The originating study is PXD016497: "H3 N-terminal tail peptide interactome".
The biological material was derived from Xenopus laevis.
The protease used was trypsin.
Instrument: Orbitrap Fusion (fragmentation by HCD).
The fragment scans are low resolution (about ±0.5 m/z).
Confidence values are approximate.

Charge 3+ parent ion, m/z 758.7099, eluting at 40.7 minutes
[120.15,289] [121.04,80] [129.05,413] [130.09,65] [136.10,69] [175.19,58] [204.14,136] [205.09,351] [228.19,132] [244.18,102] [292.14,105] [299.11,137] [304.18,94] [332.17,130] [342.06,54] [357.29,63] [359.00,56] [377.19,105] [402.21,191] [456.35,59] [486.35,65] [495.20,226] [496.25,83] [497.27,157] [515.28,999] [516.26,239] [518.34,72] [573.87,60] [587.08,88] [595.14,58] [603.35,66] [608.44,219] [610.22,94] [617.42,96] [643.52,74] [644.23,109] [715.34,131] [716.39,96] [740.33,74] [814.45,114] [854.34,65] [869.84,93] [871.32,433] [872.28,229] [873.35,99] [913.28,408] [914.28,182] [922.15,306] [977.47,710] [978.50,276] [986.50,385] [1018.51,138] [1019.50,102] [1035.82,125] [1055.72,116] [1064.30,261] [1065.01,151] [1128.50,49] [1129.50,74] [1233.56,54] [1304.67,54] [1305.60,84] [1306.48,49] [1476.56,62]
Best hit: FGVQTDRVDQSAVNFDYKGK (confidence 0.99)
Elemental formula: C100H152N28O33
Calculated monoisotopic mass: 2273.1077 Da
Mass error: +0.1 ppm
Share of listed intensity explained: 58%
Cleavages seen: 11 of 19
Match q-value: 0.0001
Neutral mass: 2273.108 Da
Peak annotations: y2 204.14, y3 332.17, y4 495.20, y5 610.22, y10^3+ 377.19, y16^2+ 922.15, b2 205.09, b3 304.18, b9 1018.51, b10^2+ 573.87, b11 1233.56, b11^2+ 617.42, b12 1304.67, y1-H2O 129.05, y6-NH3 740.33, y7-NH3 854.34, b5-H2O 515.28, b10-NH3 1129.50, b11-H2O^2+ 608.44, b12-NH3^2+ or b12-H2O^2+ 644.23, y7 or y15^2+ 871.32, y17-H2O^2+ or y17-NH3^2+ 977.47, y18^2+ or b18^2+ 1035.82, b19-H2O^2+ or y19-NH3^2+ 1055.72, y19^2+ or b19^2+ 1064.30, immonium F 120.15, immonium Y 136.10, y4 M+1 496.25, b9 M+1 1019.50